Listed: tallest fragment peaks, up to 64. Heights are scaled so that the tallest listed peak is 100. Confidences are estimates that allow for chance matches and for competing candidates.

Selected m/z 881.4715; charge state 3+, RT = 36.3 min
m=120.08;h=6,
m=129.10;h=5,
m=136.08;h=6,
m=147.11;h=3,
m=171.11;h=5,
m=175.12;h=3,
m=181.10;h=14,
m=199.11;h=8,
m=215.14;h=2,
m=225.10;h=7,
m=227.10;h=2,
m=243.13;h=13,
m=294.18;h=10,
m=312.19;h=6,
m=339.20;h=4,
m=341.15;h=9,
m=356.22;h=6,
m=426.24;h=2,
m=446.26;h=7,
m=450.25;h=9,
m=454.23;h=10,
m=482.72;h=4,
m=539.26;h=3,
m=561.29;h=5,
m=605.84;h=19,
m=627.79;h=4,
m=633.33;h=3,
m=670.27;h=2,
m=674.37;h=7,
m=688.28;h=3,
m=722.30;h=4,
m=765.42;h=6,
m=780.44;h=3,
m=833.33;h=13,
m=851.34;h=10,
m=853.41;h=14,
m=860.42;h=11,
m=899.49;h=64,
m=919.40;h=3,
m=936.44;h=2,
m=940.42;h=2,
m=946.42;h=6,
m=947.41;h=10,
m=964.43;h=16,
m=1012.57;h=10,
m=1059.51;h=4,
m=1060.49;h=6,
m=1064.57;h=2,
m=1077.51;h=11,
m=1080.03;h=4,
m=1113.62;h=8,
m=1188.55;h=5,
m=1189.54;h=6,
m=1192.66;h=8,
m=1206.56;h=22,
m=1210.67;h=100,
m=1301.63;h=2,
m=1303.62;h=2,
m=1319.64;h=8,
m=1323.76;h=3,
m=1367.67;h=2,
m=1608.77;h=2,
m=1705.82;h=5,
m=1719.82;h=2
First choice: ESDLENYILELIPTLPQLDGLEK, confident
Modified residues: none; Chemical formula: C119H192N26O41; Error: +7.1 ppm; Explained intensity: 81%; Bonds covered: 14 of 22; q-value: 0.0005; Protein match: Serine/threonine-protein phosphatase 2A regulatory subunit B'' subunit gamma (PPP2R3C, A0A0B8RVK9); Location: 190-212; Taxon: Sus scrofa; Residues whose order the peaks leave open: E1-N6, P16-Q17, G20-E22
Peak labels: 147.11 = y1 | 446.26 = y4 | 561.29 = y5 | 674.37 = y6 | 899.49 = y8 | 450.25 = y8^2+ | 1012.57 = y9 | 1113.62 = y10 | 1210.67 = y11 | 605.84 = y11^2+ | 1323.76 = y12 | 688.28 = b6 | 851.34 = b7 | 964.43 = b8 | 1077.51 = b9 | 1206.56 = b10 | 1319.64 = b11 | 129.10 = y1-H2O | 1192.66 = y11-H2O | 670.27 = b6-H2O | 833.33 = b7-H2O | 946.42 = b8-H2O | 947.41 = b8-NH3 | 1059.51 = b9-H2O | 1060.49 = b9-NH3 | 1188.55 = b10-H2O | 1189.54 = b10-NH3 | 1301.63 = b11-H2O | 936.44 = a8 | 171.11 = internal GL | 181.10 = internal PT-H2O | 199.11 = internal PT | 215.14 = internal TL | 243.13 = internal LE | 294.18 = internal IPT-H2O | 312.19 = internal IPT | 339.20 = internal LPQ | 356.22 = internal ILE | 454.23 = internal PQLD | 136.08 = Y immonium

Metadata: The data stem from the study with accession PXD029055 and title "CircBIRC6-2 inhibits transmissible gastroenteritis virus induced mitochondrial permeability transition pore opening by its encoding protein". Sample organism: Sus scrofa domesticus. The sample: strain: IPEC-J2; material: cells; genotype: overexpression of Flag-BIRC6-236aa; treatment: TGEV infection; dose: 1 MOI; time: 12 h after infection; extract: anti-Flag immunoprecipitate. Protease: trypsin. Note that the data were acquired on Orbitrap Fusion Lumos with HCD fragmentation.